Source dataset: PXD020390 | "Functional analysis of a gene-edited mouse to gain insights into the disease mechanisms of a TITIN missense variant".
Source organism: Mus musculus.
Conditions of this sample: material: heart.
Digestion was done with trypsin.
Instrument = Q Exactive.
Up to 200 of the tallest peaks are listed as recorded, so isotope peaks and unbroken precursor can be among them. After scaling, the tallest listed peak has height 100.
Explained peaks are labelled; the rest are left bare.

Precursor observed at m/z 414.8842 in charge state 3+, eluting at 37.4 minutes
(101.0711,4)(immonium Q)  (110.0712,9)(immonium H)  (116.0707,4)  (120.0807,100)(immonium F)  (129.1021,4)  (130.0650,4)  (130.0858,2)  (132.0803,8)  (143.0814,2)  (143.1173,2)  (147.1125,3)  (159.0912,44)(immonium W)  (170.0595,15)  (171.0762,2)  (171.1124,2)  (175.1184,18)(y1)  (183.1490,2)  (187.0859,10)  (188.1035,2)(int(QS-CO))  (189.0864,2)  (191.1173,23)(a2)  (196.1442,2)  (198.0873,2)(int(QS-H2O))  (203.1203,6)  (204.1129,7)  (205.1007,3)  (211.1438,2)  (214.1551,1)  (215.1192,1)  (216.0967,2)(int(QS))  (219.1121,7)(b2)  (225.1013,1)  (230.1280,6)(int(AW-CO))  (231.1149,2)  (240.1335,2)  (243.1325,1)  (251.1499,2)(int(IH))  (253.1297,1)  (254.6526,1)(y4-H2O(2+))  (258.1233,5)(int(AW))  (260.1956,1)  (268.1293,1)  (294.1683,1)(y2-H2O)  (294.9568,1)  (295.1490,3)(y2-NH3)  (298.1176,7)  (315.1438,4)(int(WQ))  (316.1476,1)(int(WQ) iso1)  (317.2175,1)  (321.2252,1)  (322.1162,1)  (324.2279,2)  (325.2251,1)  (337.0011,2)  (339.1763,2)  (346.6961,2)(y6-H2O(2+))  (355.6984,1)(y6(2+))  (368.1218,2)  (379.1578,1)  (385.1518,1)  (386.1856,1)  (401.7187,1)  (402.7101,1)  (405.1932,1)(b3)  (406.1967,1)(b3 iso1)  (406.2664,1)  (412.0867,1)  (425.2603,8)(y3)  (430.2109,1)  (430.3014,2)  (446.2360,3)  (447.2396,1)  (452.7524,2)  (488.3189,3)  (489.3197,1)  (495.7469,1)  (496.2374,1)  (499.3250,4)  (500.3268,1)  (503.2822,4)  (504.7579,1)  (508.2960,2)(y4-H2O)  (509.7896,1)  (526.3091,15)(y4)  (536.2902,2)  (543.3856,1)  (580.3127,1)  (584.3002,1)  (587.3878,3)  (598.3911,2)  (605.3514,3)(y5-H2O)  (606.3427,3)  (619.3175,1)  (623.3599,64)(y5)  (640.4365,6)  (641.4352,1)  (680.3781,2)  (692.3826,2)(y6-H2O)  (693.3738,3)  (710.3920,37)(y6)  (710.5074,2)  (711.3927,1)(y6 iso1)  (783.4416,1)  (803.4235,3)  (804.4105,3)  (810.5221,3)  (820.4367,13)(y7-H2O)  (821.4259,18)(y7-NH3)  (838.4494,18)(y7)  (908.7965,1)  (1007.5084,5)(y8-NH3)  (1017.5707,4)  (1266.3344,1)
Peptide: FAWQSPTIHR
Confidence in the match: 99%
Monoisotopic mass: 1241.6305 Da | Mass error: +0.2 ppm | Share of listed intensity explained: 70% | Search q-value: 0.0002 | Protein: Sorbin and SH3 domain containing 1 (Sorbs1, A0A668KLG2) | Position in protein: 53-62 | Taxon: Mus musculus | Order not shown by the fragments: F1-A2, I8-H9